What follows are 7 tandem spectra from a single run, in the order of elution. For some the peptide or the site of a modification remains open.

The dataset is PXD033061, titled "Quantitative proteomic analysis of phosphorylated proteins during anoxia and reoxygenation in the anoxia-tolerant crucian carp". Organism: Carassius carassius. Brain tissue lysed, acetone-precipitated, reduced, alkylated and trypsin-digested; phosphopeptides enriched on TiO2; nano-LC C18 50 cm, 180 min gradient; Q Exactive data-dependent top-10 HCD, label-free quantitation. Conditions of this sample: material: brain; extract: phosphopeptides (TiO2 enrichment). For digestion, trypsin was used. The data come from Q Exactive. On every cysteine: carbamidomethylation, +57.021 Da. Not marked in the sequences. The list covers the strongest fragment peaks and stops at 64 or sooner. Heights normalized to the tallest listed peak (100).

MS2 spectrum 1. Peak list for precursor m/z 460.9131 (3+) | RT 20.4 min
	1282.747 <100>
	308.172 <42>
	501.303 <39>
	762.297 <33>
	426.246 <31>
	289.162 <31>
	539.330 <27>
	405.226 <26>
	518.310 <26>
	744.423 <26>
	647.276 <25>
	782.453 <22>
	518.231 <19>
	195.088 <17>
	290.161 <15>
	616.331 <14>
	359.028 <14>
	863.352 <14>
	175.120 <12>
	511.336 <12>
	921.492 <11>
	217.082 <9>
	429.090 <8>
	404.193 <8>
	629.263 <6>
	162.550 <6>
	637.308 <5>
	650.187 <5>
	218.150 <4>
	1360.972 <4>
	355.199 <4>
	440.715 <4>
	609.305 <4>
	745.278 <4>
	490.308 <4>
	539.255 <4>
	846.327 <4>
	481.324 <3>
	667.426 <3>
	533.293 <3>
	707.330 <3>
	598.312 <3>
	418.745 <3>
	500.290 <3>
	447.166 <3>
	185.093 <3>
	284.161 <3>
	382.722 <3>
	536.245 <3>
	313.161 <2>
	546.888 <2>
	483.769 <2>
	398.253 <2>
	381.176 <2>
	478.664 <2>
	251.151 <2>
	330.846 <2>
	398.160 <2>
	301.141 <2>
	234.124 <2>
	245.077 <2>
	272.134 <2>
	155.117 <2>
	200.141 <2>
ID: RSS[Phospho]IIKDPSVAK
Confidence: 0.65
Could also be: RS[Phospho]SIIKDPSVAK 0.35
Neutral mass: 1379.717 Da
Peak annotations for the first candidate: 218.150 -> y2, 501.303 -> y5, 251.151 -> y5^2, 616.331 -> y6, 744.423 -> y7, 637.308 -> b5, 440.715 -> b7^2, 200.141 -> y2-H2O, 598.312 -> y6-H2O, 313.161 -> b3-H3PO4, 426.246 -> b4-H3PO4, 539.330 -> b5-H3PO4, 667.426 -> b6-H3PO4, 782.453 -> b7-H3PO4, 483.769 -> b9-H3PO4^2, 609.305 -> b11-NH3^2, 284.161 -> int(PSV), 355.199 -> int(PSVA)
Likely interfering peptide: HGIPITDENDNR [z=3] - 175.120 -> y1, 195.088 -> b2, 289.162 -> y2, 308.172 -> b3, 405.226 -> b4, 518.231 -> y4, 518.310 -> b5, 647.276 -> y5, 762.297 -> y6, 863.352 -> y7

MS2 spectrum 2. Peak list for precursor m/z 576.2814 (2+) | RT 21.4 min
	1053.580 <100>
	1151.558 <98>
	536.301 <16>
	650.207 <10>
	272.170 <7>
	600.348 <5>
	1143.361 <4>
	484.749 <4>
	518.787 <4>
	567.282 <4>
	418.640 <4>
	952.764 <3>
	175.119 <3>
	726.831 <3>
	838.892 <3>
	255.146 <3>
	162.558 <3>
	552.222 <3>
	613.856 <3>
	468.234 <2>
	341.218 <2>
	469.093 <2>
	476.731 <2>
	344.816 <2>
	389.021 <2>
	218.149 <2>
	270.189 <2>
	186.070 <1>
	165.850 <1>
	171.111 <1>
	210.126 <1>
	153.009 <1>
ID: LRS[Phospho]DGSAIPR
Confidence: 0.90
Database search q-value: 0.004; Neutral mass: 1150.548 Da
Peak annotations: 175.119 -> y1, 272.170 -> y2, 600.348 -> y6, 270.189 -> b2, 552.222 -> b4, 255.146 -> y2-NH3, 567.282 -> parent-H2O^2, 1151.558 -> parent

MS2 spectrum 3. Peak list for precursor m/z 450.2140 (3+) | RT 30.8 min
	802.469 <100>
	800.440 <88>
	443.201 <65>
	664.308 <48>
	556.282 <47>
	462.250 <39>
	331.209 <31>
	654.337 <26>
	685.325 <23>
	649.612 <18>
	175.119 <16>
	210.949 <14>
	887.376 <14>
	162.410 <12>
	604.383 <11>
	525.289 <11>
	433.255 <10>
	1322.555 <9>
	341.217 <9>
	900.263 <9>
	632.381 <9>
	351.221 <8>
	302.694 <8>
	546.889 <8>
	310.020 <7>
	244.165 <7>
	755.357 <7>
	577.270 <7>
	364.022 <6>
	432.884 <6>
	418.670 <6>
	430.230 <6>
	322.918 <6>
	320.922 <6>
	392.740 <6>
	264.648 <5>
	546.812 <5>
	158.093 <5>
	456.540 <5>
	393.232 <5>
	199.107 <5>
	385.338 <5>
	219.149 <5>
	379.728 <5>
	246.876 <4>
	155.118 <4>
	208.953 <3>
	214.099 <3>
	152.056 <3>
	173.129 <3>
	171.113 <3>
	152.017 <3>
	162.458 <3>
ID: NRGDLESDMGVR
Confidence: 0.99
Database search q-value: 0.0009; Neutral mass: 1347.620 Da
Peak annotations: 175.119 -> y1, 331.209 -> y3, 462.250 -> y4, 577.270 -> y5, 664.308 -> y6, 443.201 -> b4, 556.282 -> b5, 685.325 -> b6, 887.376 -> b8, 158.093 -> y1-NH3

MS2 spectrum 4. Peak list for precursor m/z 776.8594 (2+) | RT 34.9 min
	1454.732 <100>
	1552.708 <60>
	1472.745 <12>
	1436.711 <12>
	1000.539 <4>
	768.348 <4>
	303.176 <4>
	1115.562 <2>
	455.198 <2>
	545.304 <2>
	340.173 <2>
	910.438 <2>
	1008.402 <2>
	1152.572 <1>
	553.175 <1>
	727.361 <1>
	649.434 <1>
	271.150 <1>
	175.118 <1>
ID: RNS[Phospho]DVQVEIEQR
Confidence: 0.90
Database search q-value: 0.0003; Neutral mass: 1551.704 Da
Peak annotations: 175.118 -> y1, 303.176 -> y2, 545.304 -> y4, 1000.539 -> y8, 1115.562 -> y9, 271.150 -> b2, 553.175 -> b4, 1008.402 -> b8, 340.173 -> b3-H3PO4, 455.198 -> b4-H3PO4, 910.438 -> b8-H3PO4, 768.348 -> parent-NH3^2, 1552.708 -> parent

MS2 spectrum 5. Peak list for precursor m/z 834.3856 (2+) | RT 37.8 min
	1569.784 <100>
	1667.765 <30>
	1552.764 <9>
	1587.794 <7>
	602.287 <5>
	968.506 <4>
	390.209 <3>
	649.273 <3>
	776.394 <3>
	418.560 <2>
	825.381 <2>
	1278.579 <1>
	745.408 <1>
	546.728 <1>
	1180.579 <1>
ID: [Gln->pyro-Glu]-QNLIHRPGS[Phospho]PDQSR
Confidence: 0.60
Neutral mass: 1666.757 Da
Peak annotations: 390.209 -> y3, 602.287 -> y5, 745.408 -> b6, 1278.579 -> b11, 968.506 -> b9-H3PO4, 1180.579 -> b11-H3PO4, 825.381 -> parent-H2O^2, 1667.765 -> parent

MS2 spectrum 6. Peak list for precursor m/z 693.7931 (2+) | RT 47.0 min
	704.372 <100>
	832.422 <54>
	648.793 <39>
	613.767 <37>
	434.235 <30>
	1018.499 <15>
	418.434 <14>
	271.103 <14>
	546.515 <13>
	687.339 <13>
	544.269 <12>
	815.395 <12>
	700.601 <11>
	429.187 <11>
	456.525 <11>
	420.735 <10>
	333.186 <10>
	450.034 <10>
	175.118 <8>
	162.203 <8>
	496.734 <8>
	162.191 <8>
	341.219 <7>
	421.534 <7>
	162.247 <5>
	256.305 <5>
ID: SNS[Phospho]WQGNVTGTR
Confidence: 0.60
Could also be: S[Phospho]NSWQGNVTGTR 0.35
Neutral mass: 1385.572 Da
Peak annotations for the first candidate: 175.118 -> y1, 333.186 -> y3, 434.235 -> y4, 704.372 -> y7, 832.422 -> y8, 1018.499 -> y9, 687.339 -> y7-NH3, 815.395 -> y8-NH3, 544.269 -> y10-H3PO4^2, 271.103 -> b3-H3PO4

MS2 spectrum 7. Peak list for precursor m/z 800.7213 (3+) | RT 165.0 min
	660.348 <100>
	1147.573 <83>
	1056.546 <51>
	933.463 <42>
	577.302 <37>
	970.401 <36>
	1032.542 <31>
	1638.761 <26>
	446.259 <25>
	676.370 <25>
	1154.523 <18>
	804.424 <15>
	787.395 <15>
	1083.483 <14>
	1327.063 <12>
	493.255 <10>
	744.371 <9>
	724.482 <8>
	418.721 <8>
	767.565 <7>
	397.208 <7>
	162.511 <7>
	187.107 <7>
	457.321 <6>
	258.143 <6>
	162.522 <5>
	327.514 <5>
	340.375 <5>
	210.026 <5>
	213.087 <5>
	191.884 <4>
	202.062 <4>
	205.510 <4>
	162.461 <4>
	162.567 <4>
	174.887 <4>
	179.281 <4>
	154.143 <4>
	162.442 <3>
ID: ASRYS[Phospho]IPDLAVDVEQVMGLEK
Confidence: 0.75
Could also be: AS[Phospho]RYSIPDLAVDVEQVMGLEK 0.25
Neutral mass: 2399.142 Da
Peak annotations for the first candidate: 446.259 -> y4, 577.302 -> y5, 676.370 -> y6, 804.424 -> y7, 933.463 -> y8, 1032.542 -> y9, 1147.573 -> y10, 970.401 -> b8, 1083.483 -> b9, 1154.523 -> b10, 258.143 -> y2-H2O, 787.395 -> y7-NH3, 660.348 -> b6-H3PO4, 493.255 -> b9-H3PO4^2, 1056.546 -> b10-H3PO4, 213.087 -> int(PD), 397.208 -> int(PDLA)